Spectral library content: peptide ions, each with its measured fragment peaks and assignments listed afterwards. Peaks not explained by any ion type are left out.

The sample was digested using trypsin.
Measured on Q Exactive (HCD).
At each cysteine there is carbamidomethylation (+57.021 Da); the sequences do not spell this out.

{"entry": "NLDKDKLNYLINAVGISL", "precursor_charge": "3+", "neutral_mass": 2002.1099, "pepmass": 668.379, "mz": [143.1178,158.0923,171.1126,186.0872,199.1803,200.1392,201.1232,211.1076,219.1337,227.1754,228.1340,240.1340,244.1287,249.1596,250.1182,258.1447,277.1544,278.1131,285.1553,299.1711,341.2182,342.1776,343.1608,371.2279,391.1970,412.2553,609.3287,665.8713,714.3782,722.8932,723.3951,749.9006,758.4120,827.4604,836.4589,1104.5680,1217.6522,1330.7446,1444.7832], "rel": [0.14,0.05,0.08,0.11,0.06,0.43,0.21,0.04,1.00,0.04,0.34,0.04,0.03,0.04,0.05,0.10,0.04,0.06,0.10,0.12,0.04,0.03,0.05,0.04,0.07,0.04,0.07,0.05,0.05,0.08,0.10,0.05,0.13,0.04,0.05,0.04,0.06,0.04,0.04], "ann": ["int(AV-CO)","int(NA-CO)","int(AV)","int(NA)","int(LI-CO)","a2","y2-H2O","b2-NH3","y2","int(LI)","b2","int(GIS-H2O)","int(DK)","int(YL-CO)","int(NY-CO)","int(GIS)","int(YL)","int(NY)","int(NAV)","int(INA)","int(LIN)","int(NAVG)","b3","y4-H2O","int(LNY)","int(LINA)","b10++","b11++","b6","b12++","b12++ iso1","b13-NH3++","b13++","b7","b15++","b9","b10","b11","b12"]}
Probability correct: 0.99

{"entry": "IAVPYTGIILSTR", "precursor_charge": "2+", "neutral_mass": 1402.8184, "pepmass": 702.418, "mz": [136.0757,143.1179,157.1335,169.1334,171.1125,175.1189,185.1284,197.1283,201.1232,233.1283,237.1234,261.1232,265.1180,276.1667,284.1967,344.1605,362.1708,363.1979,419.1925,421.7574,476.2829,503.2892,532.2767,551.8166,560.8217,589.3667,610.3566,645.3611,759.4719,860.5193,1005.5720,1023.5829,1102.6262,1103.6201,1120.6360,1219.7050,1290.7377], "rel": [0.10,0.02,0.24,0.03,0.01,0.07,1.00,0.04,0.02,0.40,0.01,0.22,0.02,0.03,0.08,0.02,0.08,0.06,0.04,0.01,0.08,0.02,0.05,0.14,0.18,0.15,0.03,0.03,0.21,0.41,0.02,0.18,0.02,0.02,0.80,0.03,0.02], "ann": ["imm(Y)","int(AV-CO)","a2","int(VP-CO)","int(AV)","y1","b2","int(VP)","int(LS)","int(PY-CO)","int(YT-CO)","int(PY)","int(YT)","y2","b3","int(PYT-H2O)","int(PYT)","y3","int(PYTG)","y8-H2O++","y4","y9-H2O++","int(PYTGI)","y10-H2O++","y10++","y5","y11++","b6","y7","y8","y9-H2O","y9","y10-H2O","y10-H2O iso1","y10","y11","y12"]}
Probability correct: 0.99

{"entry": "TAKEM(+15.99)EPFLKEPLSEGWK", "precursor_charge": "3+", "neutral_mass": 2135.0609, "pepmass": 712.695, "mz": [147.1127,159.0915,173.0921,333.1924,371.2285,390.2177,402.1833,408.7157,430.2296,606.2888,655.3339,706.3063,715.8875,816.4247,918.4460,927.4572,945.4666,950.4227,982.4955,1063.5134,1073.5624,1186.6461], "rel": [0.31,0.25,0.15,0.10,0.27,0.18,0.09,0.11,0.10,0.21,0.11,0.18,0.17,1.00,0.11,0.17,0.38,0.12,0.14,0.15,0.28,0.09], "ann": ["y1","imm(W)","b2","y2","int(LKE)","y3","b7++","y7++","b4","y5","y16+++","b6","y12++","y7","y15++","y8-H2O","y8","b8","y16++","b9","y9","y10"]}
Probability correct: 0.99